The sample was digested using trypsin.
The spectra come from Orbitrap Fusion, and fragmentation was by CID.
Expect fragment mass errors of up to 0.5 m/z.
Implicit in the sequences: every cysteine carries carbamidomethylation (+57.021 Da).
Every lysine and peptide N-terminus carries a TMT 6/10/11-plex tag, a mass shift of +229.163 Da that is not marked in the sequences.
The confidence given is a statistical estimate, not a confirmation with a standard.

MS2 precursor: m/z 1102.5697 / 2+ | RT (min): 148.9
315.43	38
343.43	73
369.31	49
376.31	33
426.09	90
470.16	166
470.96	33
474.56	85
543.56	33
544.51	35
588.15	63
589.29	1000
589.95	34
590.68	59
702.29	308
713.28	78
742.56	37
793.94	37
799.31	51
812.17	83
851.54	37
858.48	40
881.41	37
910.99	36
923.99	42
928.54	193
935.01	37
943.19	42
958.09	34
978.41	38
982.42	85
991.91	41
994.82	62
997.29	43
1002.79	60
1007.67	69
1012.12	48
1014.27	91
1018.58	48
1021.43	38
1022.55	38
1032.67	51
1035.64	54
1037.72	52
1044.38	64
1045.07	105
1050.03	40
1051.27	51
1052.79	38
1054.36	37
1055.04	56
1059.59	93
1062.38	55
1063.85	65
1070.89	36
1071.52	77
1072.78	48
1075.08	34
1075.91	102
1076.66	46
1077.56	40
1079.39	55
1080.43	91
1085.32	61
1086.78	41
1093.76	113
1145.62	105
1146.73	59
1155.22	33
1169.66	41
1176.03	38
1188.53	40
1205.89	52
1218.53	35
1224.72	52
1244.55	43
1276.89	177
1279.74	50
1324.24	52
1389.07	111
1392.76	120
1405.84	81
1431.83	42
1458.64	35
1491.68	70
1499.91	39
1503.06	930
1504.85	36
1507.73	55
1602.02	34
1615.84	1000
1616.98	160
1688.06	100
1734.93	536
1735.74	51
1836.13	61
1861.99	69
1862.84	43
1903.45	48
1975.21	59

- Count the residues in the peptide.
  It contains 17 residues.

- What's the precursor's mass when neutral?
  It comes to 2203.125 Da, via (m/z − 1.00728) × 2.

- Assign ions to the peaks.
  y_3 369.31; y_4 470.16; y_6 713.28; y_7 812.17; y_10 1145.62; y_11 1276.89; y_12 1405.84; y_13 1503.06; y_14 1615.84; y_16 1861.99; b_1 343.43; b_2 474.56; b_3 589.29; b_4 702.29; b_6 928.54; b_7 1059.59; b_9 1279.74; b_10 1392.76; b_11 1491.68; b_13 1734.93; b_14 1836.13; y_9-NH3 1071.52; a_1 315.43; p-H2O++ 1093.76; y_4 isotope 470.96; y_10 isotope 1146.73; y_14 isotope 1616.98; b_13 isotope 1735.74; y_16 isotope 1862.84

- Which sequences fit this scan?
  {"LMDLPEMGYLVQDTPPR": 0.99}

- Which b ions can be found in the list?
  b1, b2, b3, b4, b6, b7, b9, b10, b11, b13 and b14.

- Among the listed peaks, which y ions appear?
  y3, y4, y6, y7, y10, y11, y12, y13, y14 and y16.